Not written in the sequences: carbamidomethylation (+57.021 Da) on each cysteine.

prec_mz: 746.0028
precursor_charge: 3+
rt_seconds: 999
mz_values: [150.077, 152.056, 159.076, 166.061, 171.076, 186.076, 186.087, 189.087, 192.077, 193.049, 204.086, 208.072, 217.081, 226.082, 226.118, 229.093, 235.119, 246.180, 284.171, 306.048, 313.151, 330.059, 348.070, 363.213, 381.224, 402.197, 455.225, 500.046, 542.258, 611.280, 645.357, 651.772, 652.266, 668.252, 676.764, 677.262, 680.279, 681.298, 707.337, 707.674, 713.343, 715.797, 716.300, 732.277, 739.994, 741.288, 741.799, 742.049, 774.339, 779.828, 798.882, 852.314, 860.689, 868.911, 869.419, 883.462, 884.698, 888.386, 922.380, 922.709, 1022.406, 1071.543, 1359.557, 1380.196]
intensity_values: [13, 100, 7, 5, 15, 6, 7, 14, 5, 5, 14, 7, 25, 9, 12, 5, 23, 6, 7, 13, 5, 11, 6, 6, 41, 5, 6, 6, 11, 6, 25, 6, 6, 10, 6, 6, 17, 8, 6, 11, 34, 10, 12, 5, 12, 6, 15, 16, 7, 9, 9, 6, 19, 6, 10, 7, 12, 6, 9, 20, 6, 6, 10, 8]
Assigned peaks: 246.180 = y2 +VK, 645.357 = y6, 883.462 = y8 +HT, 1071.543 = y10 +ST, 798.882 = y15²⁺, 159.076 = b2 +TG, 402.197 = b4 +DK, 852.314 = b8, 677.262 = b13²⁺, 868.911 = y17-H3PO4²⁺, 455.225 = b5-H2O, 542.258 = b6-H3PO4, 713.343 = prec-H3PO4³⁺, 739.994 = prec-H2O³⁺, 313.151 = int PQS, 869.419 = y17-H3PO4²⁺ M+1
Suggested sequence: TGDKAS[+79.9663]PDQNASTHTPQSSVK, 85%
Modifications: phosphorylation on S6
Error: +2.7 ppm
Share of listed intensity explained: 21%
Cleavages seen: 8 of 20
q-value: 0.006
Measured neutral mass: 2234.987 Da
Cleavage: one end was not made by the enzyme
Order not shown by the fragments: T1-G2, D3-K4, A5-S6, P7-D8, Q9-A11, S12-T13, H14-T15, P16-S19, V20-K21

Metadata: The protease used was trypsin. Fragmentation mode: HCD.